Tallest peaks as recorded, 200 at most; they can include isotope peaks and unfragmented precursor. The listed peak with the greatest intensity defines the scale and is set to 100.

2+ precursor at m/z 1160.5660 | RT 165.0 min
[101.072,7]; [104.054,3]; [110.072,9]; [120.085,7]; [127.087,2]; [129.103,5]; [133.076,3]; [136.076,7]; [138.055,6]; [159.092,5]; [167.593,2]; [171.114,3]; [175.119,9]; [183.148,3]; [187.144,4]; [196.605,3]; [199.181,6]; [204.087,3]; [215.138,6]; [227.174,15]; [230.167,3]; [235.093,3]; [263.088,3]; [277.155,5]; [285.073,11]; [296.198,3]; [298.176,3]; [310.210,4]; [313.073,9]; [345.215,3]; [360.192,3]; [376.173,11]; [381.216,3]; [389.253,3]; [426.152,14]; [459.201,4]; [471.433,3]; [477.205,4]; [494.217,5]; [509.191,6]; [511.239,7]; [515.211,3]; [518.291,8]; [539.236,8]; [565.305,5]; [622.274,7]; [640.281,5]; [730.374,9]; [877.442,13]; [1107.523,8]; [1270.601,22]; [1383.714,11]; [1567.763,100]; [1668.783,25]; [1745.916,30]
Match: LLC[Methylthio]YLTPSIYTEFPDETLR
ID confidence: good
Could also be: LLC[Methylthio]YTLPSIYTEFPDETLR - speculative
Two adjacent residues could be the other way round.
Modified residues: methylthio (MMTS) blocking on C3; Calculated monoisotopic mass: 2319.1167 Da; Mass error: +0.3 ppm; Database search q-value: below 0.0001; Protein match: Integrator complex subunit 3 (INTS3, A0A8V1AI04); Residues: 756-774; Measured neutral mass: 2319.117 Da
Interpreted peaks (best match): 136.076: Y immonium, 175.119: y(1)+, 187.144: LT-CO internal, 199.181: a(2)+, 215.138: LT internal, 227.174: b(2)+, 235.093: LC[Methylthio]-CO internal, 263.088: LC[Methylthio] internal, 277.155: YL internal, 298.176: PSI internal, 376.173: b(3)+, 389.253: y(3)+, 426.152: LC[Methylthio]Y internal, 511.239: a(4)+, 518.291: y(4)+, 539.236: b(4)+, 730.374: y(6)+, 877.442: y(7)+, 1107.523: y(9)+, 1270.601: y(10)+, 1567.763: y(13)+

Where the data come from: Species of origin: Gallus gallus. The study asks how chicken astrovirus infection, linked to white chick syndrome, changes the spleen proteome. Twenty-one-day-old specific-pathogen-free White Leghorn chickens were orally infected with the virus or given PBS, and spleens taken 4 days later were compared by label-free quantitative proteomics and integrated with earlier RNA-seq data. Recorded for this sample: strain: specific-pathogen-free White Leghorn; material: spleen; time: 4 days post-infection. Digest: trypsin. Spectra were acquired on Q Exactive.